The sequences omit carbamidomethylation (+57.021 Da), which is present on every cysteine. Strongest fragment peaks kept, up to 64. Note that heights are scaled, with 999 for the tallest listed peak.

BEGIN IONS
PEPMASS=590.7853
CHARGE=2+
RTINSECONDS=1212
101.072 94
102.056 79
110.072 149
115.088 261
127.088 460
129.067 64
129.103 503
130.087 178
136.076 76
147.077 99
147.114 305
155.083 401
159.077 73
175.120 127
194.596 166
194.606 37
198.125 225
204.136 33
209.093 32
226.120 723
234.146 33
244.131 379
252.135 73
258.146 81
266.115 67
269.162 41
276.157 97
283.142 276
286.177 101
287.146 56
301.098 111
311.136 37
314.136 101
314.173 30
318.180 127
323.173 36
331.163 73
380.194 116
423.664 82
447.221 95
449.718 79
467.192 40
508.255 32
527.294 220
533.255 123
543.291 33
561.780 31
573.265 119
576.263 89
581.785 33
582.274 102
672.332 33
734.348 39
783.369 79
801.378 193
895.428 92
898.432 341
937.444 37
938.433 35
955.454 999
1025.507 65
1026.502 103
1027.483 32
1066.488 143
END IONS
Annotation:
* 101.072 = immonium Q
* 102.056 = immonium E
* 127.088 = int GP-CO
* 129.103 = y1-H2O
* 130.087 = y1-NH3
* 147.114 = y1
* 155.083 = int GP
* 198.125 = a2
* 209.093 = b2-NH3
* 226.120 = b2
* 244.131 = y2-NH3
* 252.135 = int GPP
* 266.115 = b3-NH3
* 283.142 = b3
* 318.180 = y3
* 323.173 = int PPQ
* 380.194 = b4
* 447.221 = y4
* 449.718 = y8^2+
* 533.255 = y10-H2O^2+
* 576.263 = y5
* 581.785 = p-H2O^2+
* 582.274 = p-NH3^2+
* 734.348 = b7
* 783.369 = y7-H2O
* 801.378 = y7
* 898.432 = y8
* 937.444 = y9-H2O
* 938.433 = y9-NH3
* 955.454 = y9
* 1066.488 = y10-NH3
Candidate: PQGPPQQ[Deamidated]EGNK (prob. 0.95); or PQGPPQ[Deamidated]QEGNK (prob. 0.05)
The peaks do not settle the modification site.
Molecular formula: C49H77N15O19 | Precursor error: +3.4 ppm | Matched intensity: 70% | Bond coverage: 7 of 10 | Measured neutral mass: 1179.556 Da | Residues the ladder does not order: P1-Q2, P5-Q6, G9-N10

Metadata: The sample analysed here came from Homo sapiens. Experimental condition: material: saliva; clinical group: healthy; fraction: 4. The digestion used trypsin. Which fragmentation method? HCD.